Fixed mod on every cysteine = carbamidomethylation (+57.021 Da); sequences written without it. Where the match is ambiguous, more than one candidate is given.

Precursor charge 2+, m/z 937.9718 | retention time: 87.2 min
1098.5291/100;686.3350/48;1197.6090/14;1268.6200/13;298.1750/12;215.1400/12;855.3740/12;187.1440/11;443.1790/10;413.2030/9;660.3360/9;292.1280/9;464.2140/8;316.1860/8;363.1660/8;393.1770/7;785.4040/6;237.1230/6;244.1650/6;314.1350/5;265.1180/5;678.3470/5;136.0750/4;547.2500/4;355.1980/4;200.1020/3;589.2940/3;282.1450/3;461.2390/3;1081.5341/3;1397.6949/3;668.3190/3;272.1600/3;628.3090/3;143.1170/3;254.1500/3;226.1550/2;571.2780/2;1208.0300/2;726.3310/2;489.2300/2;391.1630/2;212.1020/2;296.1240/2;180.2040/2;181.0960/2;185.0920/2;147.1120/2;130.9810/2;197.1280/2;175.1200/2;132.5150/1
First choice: TITYQAVPSEVPSEEPK (near certain, 99%)
Modifications: none
Formula: C83H131N19O30
Calculated monoisotopic mass: 1873.9309 Da
Intensity explained: 86%
Backbone bonds with an ion: 9 of 16
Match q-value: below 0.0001
Protein: Eukaryotic translation initiation factor 2A (Eif2a, A0A8I6GH40)
Taxon: Rattus norvegicus
Measured neutral mass: 1873.929 Da
Order taken from the database: T1-I2, Y4-Q5, P8-E10, P12-E15
Annotated peaks: 147.1120 y1 | 244.1650 y2 | 686.3350 y6 | 785.4040 y7 | 1098.5291 y10 | 1197.6090 y11 | 1268.6200 y12 | 215.1400 b2 | 316.1860 b3 | 678.3470 b6 | 226.1550 y2-H2O | 355.1980 y3-H2O | 571.2780 y5-H2O | 668.3190 y6-H2O | 197.1280 b2-H2O | 298.1750 b3-H2O | 461.2390 b4-H2O | 660.3360 b6-H2O | 187.1440 a2 | 185.0920 int. PS | 200.1020 int. QA | 237.1230 int. TY-CO | 265.1180 int. TY | 292.1280 int. YQ | 296.1240 int. PSE-H2O | 314.1350 int. PSE | 363.1660 int. YQA | 393.1770 int. TYQ | 413.2030 int. VPSE | 443.1790 int. PSEE | 464.2140 int. TYQA | 136.0750 imm Y

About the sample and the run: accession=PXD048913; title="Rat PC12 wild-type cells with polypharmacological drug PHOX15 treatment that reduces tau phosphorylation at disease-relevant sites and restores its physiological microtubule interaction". Species of origin: Rattus norvegicus. The enzyme used for digestion was trypsin. The mass spectrometer used for acquisition was Q Exactive.